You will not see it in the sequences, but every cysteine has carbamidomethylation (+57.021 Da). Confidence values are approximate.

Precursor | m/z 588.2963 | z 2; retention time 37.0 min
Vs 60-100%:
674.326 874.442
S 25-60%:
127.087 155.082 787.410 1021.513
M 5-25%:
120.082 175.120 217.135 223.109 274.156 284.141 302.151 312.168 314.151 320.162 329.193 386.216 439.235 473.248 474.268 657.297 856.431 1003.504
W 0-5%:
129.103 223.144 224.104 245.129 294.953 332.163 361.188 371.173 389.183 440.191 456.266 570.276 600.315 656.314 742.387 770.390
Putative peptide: GPFSLSNSGPGR, 99%
Molecular formula: C50H78N16O17
Calculated mass: 1174.5731 Da
Explained intensity: 89%
Bond coverage: 8 of 11
Precursor neutral mass: 1174.578 Da
Fragment ions: 120.08 [imm F], 127.09 [a2], 155.08 [b2], 175.12 [y1], 217.14 [int PF-CO], 245.13 [int PF], 274.16 [a3], 284.14 [b3-H2O], 302.15 [b3], 312.17 [y3-NH3], 314.15 [int PFS-H2O], 329.19 [y3], 332.16 [int PFS], 361.19 [a4], 371.17 [b4-H2O], 386.22 [y4], 389.18 [b4], 473.25 [y5], 656.31 [y7-H2O], 657.30 [y7-NH3], 674.33 [y7], 770.39 [y8-NH3], 787.41 [y8], 856.43 [y9-H2O], 874.44 [y9], 1003.50 [y10-H2O], 1021.51 [y10]

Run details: Source species: Homo sapiens. For digestion, trypsin was used. Fragmentation: HCD.